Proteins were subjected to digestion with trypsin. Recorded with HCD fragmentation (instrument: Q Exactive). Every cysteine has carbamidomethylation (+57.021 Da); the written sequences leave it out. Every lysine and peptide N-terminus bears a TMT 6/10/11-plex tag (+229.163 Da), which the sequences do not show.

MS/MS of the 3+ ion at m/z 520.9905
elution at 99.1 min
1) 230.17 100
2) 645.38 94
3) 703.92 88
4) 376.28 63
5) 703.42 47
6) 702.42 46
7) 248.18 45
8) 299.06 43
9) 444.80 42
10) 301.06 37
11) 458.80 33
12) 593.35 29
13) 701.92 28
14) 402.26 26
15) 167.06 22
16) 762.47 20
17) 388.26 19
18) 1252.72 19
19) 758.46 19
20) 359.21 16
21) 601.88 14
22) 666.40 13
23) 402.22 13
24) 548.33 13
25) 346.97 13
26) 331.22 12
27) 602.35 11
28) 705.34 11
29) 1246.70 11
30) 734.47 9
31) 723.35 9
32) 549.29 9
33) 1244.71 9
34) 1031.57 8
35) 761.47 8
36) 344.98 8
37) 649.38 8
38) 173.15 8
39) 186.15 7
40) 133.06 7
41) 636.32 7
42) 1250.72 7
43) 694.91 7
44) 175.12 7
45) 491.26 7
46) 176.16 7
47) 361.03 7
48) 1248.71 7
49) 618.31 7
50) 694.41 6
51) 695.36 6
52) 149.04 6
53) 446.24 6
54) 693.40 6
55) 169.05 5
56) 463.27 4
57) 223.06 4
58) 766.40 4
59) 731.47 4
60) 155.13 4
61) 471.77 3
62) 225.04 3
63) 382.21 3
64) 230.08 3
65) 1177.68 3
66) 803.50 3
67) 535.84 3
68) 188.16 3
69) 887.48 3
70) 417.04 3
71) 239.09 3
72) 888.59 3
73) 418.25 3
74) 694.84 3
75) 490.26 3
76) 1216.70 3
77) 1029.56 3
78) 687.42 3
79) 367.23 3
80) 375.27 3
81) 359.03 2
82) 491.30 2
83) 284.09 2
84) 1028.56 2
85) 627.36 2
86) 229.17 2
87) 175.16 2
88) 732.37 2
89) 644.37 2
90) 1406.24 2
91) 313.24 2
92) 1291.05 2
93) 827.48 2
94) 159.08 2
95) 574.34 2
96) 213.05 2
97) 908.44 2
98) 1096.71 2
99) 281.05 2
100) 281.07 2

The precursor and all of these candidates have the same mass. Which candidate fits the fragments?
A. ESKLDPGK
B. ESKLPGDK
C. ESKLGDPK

Select B (ESKLPGDK). Number of matched b and y ions: 10 for A, 13 for B and 10 for C.

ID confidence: 99%
Assigned peaks:
mz,ion
230.17,tag ion
331.22,a1
359.21,b1
376.28,y1
402.26,b3^2+
418.25,a2
446.24,b2
458.80,b4^2+
491.30,y2
535.84,b6^2+
548.33,y3
593.35,b7^2+
601.88,y7^2+
627.36,y4-H2O
645.38,y4
758.46,y5
803.50,b3